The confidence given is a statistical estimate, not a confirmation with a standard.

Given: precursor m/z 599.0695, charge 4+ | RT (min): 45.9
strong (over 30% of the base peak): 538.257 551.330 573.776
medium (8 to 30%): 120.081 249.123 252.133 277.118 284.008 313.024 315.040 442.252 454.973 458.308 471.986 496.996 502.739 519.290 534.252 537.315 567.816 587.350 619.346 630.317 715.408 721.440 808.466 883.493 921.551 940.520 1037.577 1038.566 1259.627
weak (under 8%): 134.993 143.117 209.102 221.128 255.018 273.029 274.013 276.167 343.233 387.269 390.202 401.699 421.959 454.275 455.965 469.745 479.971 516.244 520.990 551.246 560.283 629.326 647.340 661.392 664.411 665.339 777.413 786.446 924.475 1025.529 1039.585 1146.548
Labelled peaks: y3 +IVR (387.27), y4 +A (458.31), y5 +E (587.35), y6 +Q (715.41), y7 +A (786.45), y8 +P (883.49), y8^2 (442.25), y9 +G (940.52), y10 +P (1037.58), y10^2 (519.29), y11^2 +P (567.82), b2 +AH (209.10), b7 (665.34), b8^2 +H (401.70), b10^2 +MA (502.74), b11^2 +A (538.26), b12 +A (1146.55), b12^2 (573.78), b13 +L (1259.63), b13^2 (630.32), b18^3 (560.28), int. PPG (252.13)
Sequence: AHGNTALHMAAALPPGPAQEAIVR (99%)
Mods: none; Precursor mass error: +2.3 ppm; Bonds covered: 15 of 23; Source protein: NF-kappa-B inhibitor delta (NFKBID, Q8NI38); Location: 242-265; Taxon: Homo sapiens; Measured neutral mass: 2392.249 Da

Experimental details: Species sampled: Homo sapiens. The digest was prepared with trypsin. These are HCD spectra.